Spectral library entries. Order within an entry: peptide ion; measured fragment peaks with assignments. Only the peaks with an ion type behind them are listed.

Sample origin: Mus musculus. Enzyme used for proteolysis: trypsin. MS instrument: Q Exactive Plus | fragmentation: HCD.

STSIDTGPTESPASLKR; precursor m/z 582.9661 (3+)
161.092 ... 47 <a2>
171.076 ... 46 <b2-H2O>
175.119 ... 72 <y1>
189.087 ... 44 <b2>
258.108 ... 59 <b3-H2O>
543.301 ... 43 <y10^2>
571.812 ... 36 <y11^2>
622.335 ... 30 <y12^2>
671.421 ... 100 <y6>
679.846 ... 30 <y13^2>
758.449 ... 68 <y7>
887.493 ... 41 <y8>
988.535 ... 28 <y9>
1085.595 ... 32 <y10>
1142.623 ... 22 <y11>
P(correct): 99%

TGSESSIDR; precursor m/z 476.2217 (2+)
74.061 ... 58 <a1>
84.045 ... 8 <imm. E-H2O>
86.097 ... 19 <imm. L/I>
102.056 ... 9 <imm. E>
131.082 ... 33 <a2>
145.061 ... 6 <internal GS>
158.093 ... 3 <y1-NH3>
159.077 ... 63 <b2>
175.119 ... 43 <y1>
189.087 ... 17 <internal SE-CO>
199.072 ... 9 <internal SE-H2O>
217.083 ... 17 <internal SE>
218.114 ... 4 <a3>
228.098 ... 18 <b3-H2O>
246.109 ... 15 <b3>
286.103 ... 6 <internal SES-H2O>
290.146 ... 13 <y2>
304.115 ... 3 <internal SES>
357.142 ... 7 <b4-H2O>
388.184 ... 18 <y7-H2O^2>
403.231 ... 12 <y3>
416.694 ... 12 <y8-H2O^2>
467.218 ... 8 <parent-H2O^2>
490.263 ... 34 <y4>
559.286 ... 5 <y5-H2O>
577.295 ... 100 <y5>
688.328 ... 10 <y6-H2O>
706.339 ... 30 <y6>
775.356 ... 5 <y7-H2O>
793.370 ... 43 <y7>
832.382 ... 4 <y8-H2O>
850.391 ... 24 <y8>
P(correct): 99%